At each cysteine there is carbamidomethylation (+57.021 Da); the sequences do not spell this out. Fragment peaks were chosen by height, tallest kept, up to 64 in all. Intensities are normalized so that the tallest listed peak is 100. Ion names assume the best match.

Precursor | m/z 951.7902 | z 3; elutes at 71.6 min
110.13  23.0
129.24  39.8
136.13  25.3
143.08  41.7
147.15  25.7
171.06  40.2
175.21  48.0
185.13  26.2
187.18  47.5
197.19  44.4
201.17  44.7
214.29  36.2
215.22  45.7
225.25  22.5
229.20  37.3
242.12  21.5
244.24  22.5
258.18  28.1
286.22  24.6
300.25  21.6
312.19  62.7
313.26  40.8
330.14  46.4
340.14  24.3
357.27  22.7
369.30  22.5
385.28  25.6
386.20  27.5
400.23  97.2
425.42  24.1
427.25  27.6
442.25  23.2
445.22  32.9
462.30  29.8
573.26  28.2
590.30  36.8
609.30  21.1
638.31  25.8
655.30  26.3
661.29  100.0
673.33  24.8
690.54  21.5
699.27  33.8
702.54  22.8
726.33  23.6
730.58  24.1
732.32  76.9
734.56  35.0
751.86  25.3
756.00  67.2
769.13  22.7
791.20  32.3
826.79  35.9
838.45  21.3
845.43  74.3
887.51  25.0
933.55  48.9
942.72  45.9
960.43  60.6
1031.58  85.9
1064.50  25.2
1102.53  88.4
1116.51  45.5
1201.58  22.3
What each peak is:
* 175.21 = y1
* 462.30 = y4
* 590.30 = y5
* 661.29 = y6
* 732.32 = y7
* 845.43 = y8
* 960.43 = y9
* 1031.58 = y10
* 1102.53 = y11
* 1201.58 = y12
* 185.13 = b2
* 756.00 = b13^2
* 791.20 = b14^2
* 826.79 = b15^2
* 286.22 = y2-H2O
* 573.26 = y5-NH3
* 427.25 = b4-NH3
* 110.13 = Imm-H
Possible sequences:
1. LAQMQQLSHQDDDAAVAADLAAQTGER (very strong)
Modifications: none | Formula: C116H189N37O45S | Calculated monoisotopic mass: 2852.3359 Da

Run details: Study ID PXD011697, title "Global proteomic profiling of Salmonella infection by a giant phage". Derived from Salmonella phage SPN3US. Conditions of this sample: material: cells; medium: M9CA medium with glucose. Digest: trypsin. Acquisition was done on Orbitrap Fusion Lumos. Fragment masses are of low resolution, good to about 0.5 m/z.